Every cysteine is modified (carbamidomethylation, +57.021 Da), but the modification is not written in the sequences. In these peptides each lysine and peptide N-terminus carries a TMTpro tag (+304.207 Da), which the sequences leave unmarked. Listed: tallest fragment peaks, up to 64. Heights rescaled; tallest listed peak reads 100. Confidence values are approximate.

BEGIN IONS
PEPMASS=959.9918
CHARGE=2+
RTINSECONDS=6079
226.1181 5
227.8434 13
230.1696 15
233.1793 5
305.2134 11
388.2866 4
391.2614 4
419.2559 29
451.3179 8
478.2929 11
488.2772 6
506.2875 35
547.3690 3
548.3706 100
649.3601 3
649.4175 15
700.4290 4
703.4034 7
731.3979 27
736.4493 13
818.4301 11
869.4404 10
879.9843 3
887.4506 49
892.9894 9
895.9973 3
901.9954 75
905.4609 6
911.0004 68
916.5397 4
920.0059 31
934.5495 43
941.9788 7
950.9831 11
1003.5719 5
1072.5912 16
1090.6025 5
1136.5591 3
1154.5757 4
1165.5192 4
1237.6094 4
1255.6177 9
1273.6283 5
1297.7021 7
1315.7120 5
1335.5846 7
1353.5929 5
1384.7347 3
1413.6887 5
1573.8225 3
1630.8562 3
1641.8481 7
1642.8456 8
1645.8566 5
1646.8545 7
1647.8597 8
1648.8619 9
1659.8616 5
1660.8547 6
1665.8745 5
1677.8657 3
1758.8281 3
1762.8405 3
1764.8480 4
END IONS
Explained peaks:
int(PQ) 226.1181
intact tag 305.2134
a1 391.2614
b1 419.2559
y1 451.3179
a2 478.2929
b2-H2O 488.2772
b2 506.2875
y2 548.3706
y3 649.4175
a4 703.4034
b4 731.3979
y4 736.4493
b5 818.4301
b6-H3PO4 887.4506
precursor-H3PO4(2+) 911.0004
y6-H2O 916.5397
y6 934.5495
precursor-H2O(2+) 950.9831
y7-H3PO4 1003.5719
y8-H3PO4 1090.6025
b8-H2O 1165.5192
b10-H3PO4 1273.6283
y10-H3PO4 1315.7120
b10-H2O 1353.5929
y10 1413.6887
Possible peptides:
- NSPQSS[+79.9663]PTSTPK (0.98)
Modified residues: phosphorylation on S6; Calculated mass: 1917.9694 Da; Precursor error: -0.2 ppm; Backbone bonds with an ion: 9 of 11; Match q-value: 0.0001; From protein: Influenza virus NS1A-binding protein (IVNS1ABP, Q9Y6Y0); Protein positions: 321-332; Observed mass: 1917.969 Da

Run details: Species: Homo sapiens. The sample: method: TMTpro 18-plex, Orbitrap HCD MS2. Protein cleavage by trypsin. How were the ions fragmented? By HCD.